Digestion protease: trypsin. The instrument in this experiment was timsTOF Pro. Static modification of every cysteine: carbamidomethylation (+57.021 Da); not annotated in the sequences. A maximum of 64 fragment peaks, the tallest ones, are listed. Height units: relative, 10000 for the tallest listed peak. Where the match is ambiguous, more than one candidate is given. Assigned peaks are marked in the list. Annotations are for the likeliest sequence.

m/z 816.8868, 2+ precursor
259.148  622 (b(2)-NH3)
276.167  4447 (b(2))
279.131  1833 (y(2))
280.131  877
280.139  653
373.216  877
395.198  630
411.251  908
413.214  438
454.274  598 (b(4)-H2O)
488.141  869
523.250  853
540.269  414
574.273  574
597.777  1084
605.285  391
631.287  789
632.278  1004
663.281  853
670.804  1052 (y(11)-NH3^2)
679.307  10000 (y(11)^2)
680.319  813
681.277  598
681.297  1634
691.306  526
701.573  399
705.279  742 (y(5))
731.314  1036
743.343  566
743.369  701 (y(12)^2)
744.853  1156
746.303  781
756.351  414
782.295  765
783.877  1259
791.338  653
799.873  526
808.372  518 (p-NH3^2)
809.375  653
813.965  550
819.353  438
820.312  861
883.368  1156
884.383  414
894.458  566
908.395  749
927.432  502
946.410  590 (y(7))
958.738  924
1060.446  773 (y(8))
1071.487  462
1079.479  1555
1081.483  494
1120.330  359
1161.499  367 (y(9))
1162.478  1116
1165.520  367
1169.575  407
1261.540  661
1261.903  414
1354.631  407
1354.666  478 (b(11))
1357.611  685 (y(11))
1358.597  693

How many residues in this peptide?
Number of residues: 13.

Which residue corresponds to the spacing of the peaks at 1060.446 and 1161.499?
Taking the difference yields 101.053, in agreement with threonine (T), residue mass 101.048.

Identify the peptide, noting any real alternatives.
FKPVTNQIECHPY
Confidence in the match: very strong
Other possibilities: none found